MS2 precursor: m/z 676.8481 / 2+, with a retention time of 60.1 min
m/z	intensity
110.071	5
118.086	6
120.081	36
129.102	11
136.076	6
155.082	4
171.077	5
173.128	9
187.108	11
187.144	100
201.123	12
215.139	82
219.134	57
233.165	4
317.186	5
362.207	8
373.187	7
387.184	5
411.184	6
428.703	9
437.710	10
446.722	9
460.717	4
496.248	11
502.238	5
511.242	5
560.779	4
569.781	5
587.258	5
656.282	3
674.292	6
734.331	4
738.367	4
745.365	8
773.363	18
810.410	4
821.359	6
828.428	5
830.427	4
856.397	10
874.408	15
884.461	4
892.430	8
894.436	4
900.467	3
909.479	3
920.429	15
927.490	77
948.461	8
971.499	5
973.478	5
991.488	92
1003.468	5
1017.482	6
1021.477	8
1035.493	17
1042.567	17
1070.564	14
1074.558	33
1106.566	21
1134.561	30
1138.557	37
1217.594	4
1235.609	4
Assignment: TLFPM[Oxidation]RGESVTV 99%
Chemical formula: C59H97N15O19S
Calculated mass: 1351.6806 Da
Precursor mass error: +0.8 ppm
Share of listed intensity explained: 75%
Bonds covered: 7 of 11
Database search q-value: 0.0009
Measured neutral mass: 1351.682 Da
Stretches of unproven order: T1-L2, M5-E8
Explained peaks: y1 = 118.086, immonium F = 120.081, SV internal = 187.108, a2 = 187.144, y2-H2O = 201.123, b2 = 215.139, y2 = 219.134, b3 = 362.207, b6-NH3^2 = 373.187, y9^2 = 496.248, y10-H2O^2 = 560.779, y10^2 = 569.781, PM[Oxidation]RGE internal = 587.258, PM[Oxidation]RGES internal = 674.292, b6-NH3 = 745.365, b8-CH4SO = 884.461, y8 = 894.436, y9-CH4SO = 927.490, b8 = 948.461, b9-CH4SO = 971.499, y9-H2O = 973.478, y9 = 991.488, b9-H2O = 1017.482, b9 = 1035.493, b10-CH4SO = 1070.564, y10-CH4SO = 1074.558, a10 = 1106.566, b10 = 1134.561, y10 = 1138.557, b11-H2O = 1217.594, b11 = 1235.609

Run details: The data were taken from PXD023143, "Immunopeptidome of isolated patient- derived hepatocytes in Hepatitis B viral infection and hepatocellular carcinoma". The sample material stems from Homo sapiens. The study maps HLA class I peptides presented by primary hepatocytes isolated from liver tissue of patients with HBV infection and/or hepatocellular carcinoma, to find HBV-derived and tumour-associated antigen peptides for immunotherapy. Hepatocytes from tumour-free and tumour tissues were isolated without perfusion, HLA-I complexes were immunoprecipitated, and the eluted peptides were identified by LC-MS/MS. Digestion protocol: none (no protease). The measurements used Orbitrap Fusion Lumos as the mass spectrometer and HCD for fragmentation.